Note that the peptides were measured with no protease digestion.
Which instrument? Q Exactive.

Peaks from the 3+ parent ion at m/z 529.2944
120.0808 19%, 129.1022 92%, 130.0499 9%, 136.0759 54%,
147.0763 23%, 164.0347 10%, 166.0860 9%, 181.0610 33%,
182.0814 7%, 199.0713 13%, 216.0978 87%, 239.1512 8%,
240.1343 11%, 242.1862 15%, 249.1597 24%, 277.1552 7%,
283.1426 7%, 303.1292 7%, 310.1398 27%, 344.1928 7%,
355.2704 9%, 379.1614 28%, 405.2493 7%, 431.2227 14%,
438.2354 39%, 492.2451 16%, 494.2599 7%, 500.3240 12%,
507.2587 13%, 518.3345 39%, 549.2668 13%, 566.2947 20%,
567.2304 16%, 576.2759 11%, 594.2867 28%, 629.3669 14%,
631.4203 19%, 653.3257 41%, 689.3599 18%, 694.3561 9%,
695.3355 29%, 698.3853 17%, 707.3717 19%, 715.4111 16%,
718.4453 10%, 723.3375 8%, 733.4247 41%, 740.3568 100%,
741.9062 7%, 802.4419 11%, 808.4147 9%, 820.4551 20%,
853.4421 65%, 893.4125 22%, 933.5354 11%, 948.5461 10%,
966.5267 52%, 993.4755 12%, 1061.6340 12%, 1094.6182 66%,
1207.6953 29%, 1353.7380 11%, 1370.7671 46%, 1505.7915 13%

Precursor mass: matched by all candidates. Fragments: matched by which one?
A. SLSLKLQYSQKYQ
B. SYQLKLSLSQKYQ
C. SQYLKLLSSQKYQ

Answer: C
Number of matched b and y ions: 6 for A, 14 for B and 16 for C.

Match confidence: confident, 99%
Matched peaks:
ion	m/z
y1	147.08
y2	310.14
y3	438.24
y4	566.29
y5	653.33
y6	740.36
y7	853.44
y8	966.53
y9	1094.62
y10	1207.70
y11	1370.77
b2	216.10
b3	379.16
b4	492.25
b6	733.42
b8	933.54
y1-NH3	130.05
y4-NH3	549.27
y6-NH3	723.34
y11-NH3	1353.74
b2-NH3	199.07
b6-H2O	715.41
LK internal	242.19
YL-CO internal	249.16
YL internal	277.16
SSQ internal	303.13
SQK internal	344.19
LKL internal	355.27
YLK internal	405.25
SSQK internal	431.22
SQKY internal	507.26
YLKL internal	518.33
Y immonium	136.08